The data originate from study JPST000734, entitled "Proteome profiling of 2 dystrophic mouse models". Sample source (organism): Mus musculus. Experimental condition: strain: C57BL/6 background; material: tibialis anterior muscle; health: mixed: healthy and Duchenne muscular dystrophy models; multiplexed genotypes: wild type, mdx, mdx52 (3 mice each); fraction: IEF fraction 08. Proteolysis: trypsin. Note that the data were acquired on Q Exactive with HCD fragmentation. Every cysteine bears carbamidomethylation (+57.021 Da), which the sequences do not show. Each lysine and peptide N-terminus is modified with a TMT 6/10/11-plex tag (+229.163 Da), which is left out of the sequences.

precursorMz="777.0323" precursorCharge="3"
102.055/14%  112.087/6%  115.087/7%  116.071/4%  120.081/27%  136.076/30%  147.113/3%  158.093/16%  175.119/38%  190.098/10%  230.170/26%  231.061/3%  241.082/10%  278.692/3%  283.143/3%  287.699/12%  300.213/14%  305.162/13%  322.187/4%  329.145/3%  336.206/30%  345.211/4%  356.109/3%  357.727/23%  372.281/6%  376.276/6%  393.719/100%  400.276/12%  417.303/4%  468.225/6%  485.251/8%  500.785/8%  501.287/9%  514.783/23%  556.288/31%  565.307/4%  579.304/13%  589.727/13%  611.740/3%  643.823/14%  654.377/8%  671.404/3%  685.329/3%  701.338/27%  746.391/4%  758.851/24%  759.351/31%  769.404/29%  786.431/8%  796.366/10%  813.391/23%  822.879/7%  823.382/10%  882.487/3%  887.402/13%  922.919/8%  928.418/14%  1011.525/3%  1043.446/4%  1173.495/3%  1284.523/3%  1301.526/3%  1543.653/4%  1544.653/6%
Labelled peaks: y1 +R at 175.12; y2 +F at 322.19; y3 +Y at 485.25; y4 +A at 556.29; y5 +E at 685.33; y6 +Q at 813.39; y7 +D at 928.42; y8 +D at 1043.45; y10 +EE at 1301.53; y12 +IE at 1543.65; b2 +GI at 400.28; b3(2+) +R at 278.69; b4 +D at 671.40; b4(2+) at 336.21; b5 +D at 786.43; b5(2+) at 393.72; b7(2+) +IE at 514.78; b8(2+) +E at 579.30; b9(2+) +E at 643.82; b10(2+) +D at 701.34; b11(2+) +D at 758.85; b12(2+) +Q at 822.88; b13(2+) +E at 887.40; b14(2+) +A at 922.92; y1-NH3 at 158.09; y2-NH3 at 305.16; y3-NH3 at 468.23; y6-NH3 at 796.37; b4-NH3 at 654.38; b5-NH3 at 769.40; b6-NH3 at 882.49; b7-NH3 at 1011.53; a2 at 372.28; DD internal at 231.06; QEA internal at 329.15; immonium E at 102.06; immonium R-NH3 at 112.09; immonium F at 120.08; immonium Y at 136.08; intact tag at 230.17; b11(2+) iso1 at 759.35; b12(2+) iso1 at 823.38; y12 iso1 at 1544.65
Possible peptides:
* GIRDDIEEEDDQEAYFR | almost certain
Elemental formula: C96[13C]4H150N25[15N]O38; Calculated monoisotopic mass: 2328.0709 Da; Precursor error: +1.8 ppm; Protein: ATP-dependent RNA helicase DDX42 (Ddx42, Q810A7); Observed mass: 2328.075 Da; Order not fixed by the main ion series: G1-I2, I6-E7